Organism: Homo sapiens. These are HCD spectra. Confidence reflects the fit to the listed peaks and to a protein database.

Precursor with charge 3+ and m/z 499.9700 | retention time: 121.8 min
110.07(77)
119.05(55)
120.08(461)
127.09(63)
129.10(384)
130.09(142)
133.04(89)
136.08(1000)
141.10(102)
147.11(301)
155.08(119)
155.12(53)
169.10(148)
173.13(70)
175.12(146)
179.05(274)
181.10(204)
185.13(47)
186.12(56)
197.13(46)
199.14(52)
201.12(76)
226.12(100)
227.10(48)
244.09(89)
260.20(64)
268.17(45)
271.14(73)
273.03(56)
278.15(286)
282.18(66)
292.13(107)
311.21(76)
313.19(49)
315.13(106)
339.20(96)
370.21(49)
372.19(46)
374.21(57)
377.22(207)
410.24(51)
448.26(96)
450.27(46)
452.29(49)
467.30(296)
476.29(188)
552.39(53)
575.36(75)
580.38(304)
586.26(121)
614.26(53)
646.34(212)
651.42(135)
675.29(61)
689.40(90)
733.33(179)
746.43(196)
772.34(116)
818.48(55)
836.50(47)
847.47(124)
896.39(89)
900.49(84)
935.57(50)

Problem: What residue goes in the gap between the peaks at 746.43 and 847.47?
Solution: For a gap of 101.04, the match is threonine (T), with residue mass 101.05.

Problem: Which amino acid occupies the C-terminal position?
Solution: Residue: lysine (K).

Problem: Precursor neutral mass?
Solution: That works out to 1496.888 Da: (m/z − 1.00728) × 3.

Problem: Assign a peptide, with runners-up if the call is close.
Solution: KLGPALATGNVVVMK
Confidence in the match: fairly high, 90%
Lower-ranked matches: none

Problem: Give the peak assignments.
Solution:
- y(1)-H2O, 129.10
- b(6), 580.38
- y(1), 147.11
- b(5), 467.30
- y(2), 278.15
- y(3), 377.22
- y(7), 746.43
- y(4), 476.29
- y(1)-NH3, 130.09
- b(7), 651.42
- y(8), 847.47
- b(3)-H2O++, 141.10
- int GPA, 226.12
- int LGPA, 339.20
- y(6), 689.40
- y(9)-H2O, 900.49
- y(5), 575.36
- int GNV, 271.14
- b(3)-NH3, 282.18
- a(6), 552.39
- int NVV, 313.19
- int GNVV, 370.21
- b(5)-NH3, 450.27
- int TGNV, 372.19
- int LGP, 268.17

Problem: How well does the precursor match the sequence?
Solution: Error in ppm: +8.9 (calculated m/z 499.9656).

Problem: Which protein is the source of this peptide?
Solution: Aldehyde dehydrogenase, mitochondrial (ALDH2, P05091), residues 195 to 209.

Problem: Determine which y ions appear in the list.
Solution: y1, y2, y3, y4, y5, y6, y7 and y8.